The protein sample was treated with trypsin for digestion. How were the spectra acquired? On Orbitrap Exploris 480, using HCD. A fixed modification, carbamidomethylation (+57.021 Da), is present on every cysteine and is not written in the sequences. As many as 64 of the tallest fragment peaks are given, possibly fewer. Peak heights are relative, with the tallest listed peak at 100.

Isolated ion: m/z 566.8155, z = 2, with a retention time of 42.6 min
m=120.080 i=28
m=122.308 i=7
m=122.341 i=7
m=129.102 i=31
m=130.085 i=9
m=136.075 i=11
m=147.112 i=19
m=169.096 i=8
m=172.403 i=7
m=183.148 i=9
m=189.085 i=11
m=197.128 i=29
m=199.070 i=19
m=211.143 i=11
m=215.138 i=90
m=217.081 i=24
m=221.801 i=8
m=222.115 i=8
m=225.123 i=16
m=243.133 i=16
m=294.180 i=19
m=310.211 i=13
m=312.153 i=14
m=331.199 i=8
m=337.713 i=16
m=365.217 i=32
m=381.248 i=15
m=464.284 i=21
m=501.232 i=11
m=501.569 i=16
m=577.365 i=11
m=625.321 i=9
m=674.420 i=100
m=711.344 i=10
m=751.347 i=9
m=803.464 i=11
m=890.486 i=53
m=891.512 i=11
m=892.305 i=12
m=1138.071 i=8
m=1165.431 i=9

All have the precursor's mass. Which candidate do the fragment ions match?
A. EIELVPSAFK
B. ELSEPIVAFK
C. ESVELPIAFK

Option B. Matching the b and y ions to the spectrum gives 5 for A, 10 for B and 4 for C.

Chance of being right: 99%
Assigned peaks:
imm F: 120.080
y1-H2O: 129.102
y1-NH3: 130.085
y1: 147.112
int. PI-CO: 183.148
int. SE-CO: 189.085
int. SE-H2O: 199.070
int. PI: 211.143
a2: 215.138
int. SE: 217.081
b2-H2O: 225.123
b2: 243.133
y2: 294.180
int. PIV: 310.211
b3-H2O: 312.153
y6^2: 337.713
y3: 365.217
int. PIVA: 381.248
y4: 464.284
y5: 577.365
y6: 674.420
y7: 803.464
y8: 890.486